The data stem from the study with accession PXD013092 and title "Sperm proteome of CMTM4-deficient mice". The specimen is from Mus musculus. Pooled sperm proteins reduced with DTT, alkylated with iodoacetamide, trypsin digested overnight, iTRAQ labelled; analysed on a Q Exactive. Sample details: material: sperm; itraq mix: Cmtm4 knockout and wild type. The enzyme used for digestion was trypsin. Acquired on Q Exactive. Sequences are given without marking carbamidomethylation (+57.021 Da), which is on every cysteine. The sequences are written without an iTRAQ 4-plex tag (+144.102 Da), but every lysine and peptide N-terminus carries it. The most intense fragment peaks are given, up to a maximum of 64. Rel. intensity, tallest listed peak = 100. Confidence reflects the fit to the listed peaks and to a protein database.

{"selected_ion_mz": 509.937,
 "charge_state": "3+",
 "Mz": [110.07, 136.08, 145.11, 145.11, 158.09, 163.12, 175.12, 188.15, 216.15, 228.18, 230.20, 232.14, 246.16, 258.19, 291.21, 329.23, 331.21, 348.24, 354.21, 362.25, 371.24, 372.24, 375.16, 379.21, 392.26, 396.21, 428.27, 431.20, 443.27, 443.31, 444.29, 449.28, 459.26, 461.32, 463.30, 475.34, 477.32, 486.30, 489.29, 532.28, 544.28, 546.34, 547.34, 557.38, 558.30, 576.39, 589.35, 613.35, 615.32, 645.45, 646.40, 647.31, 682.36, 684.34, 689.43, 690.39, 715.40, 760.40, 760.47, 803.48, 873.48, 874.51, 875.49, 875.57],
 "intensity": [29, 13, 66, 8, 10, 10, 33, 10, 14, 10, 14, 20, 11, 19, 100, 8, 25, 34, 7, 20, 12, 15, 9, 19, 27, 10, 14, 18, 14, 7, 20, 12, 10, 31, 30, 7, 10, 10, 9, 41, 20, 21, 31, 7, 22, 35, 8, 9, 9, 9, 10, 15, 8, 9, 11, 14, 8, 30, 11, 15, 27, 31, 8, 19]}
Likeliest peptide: SFPIEQSSHPVR (90%)
PTMs: only the fixed ones | Monoisotopic mass: 1526.7963 Da | Share of listed intensity explained: 18% | Bonds covered: 6 of 11 | Protein: WD repeat-containing protein 13 (Wdr13, Q91V09) | Order taken from the database: P3-I4, E5-Q6, S7-H9, P10-V11
Matched peaks: 110.07 imm. H, 145.11 cleaved tag, 158.09 y(1)-NH3, 175.12 y(1), 232.14 b(1), 354.21 y(3)-NH3, 371.24 y(3), 379.21 b(2), 589.35 b(4), 682.36 y(6)